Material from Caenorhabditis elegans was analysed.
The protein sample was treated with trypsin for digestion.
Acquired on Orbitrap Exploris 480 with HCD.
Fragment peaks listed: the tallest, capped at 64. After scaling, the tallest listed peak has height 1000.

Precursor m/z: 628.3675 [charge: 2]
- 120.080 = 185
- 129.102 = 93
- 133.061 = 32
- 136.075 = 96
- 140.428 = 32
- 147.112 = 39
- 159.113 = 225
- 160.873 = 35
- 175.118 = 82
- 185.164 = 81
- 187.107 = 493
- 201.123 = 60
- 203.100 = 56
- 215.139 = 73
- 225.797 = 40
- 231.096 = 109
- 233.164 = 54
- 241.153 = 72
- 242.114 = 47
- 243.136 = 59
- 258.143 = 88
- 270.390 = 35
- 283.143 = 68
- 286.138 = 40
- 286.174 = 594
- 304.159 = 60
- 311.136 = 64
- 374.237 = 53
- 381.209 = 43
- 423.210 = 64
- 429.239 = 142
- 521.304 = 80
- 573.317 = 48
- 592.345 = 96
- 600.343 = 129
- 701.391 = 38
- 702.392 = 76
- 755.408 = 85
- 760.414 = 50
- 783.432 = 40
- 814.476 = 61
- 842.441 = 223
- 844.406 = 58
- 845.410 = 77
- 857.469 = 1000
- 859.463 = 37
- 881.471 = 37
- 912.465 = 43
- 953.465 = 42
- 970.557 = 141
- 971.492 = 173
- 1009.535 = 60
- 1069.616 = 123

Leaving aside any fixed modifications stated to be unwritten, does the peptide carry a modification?
No reportable modification.

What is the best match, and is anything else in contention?
SVVIPTILEER [0.99]

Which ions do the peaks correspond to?
159.113 a2+
175.118 y1+
187.107 b2+
215.139 internal-TI
286.174 b3+
304.159 y2+
429.239 y7++
760.414 y6+
857.469 y7+
970.557 y8+
1069.616 y9+

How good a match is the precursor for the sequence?
The calculated value is m/z 628.3665, and the resulting error is +1.7 ppm.

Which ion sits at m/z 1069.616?
The peak at m/z 1069.616 belongs to y9+, i.e. the last 9 residues (VIPTILEER), charge 1+.

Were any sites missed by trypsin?
No, none.

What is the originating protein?
CENP-C-like protein HCP-4 (hcp-4, G5EDA3), residues 200 to 210.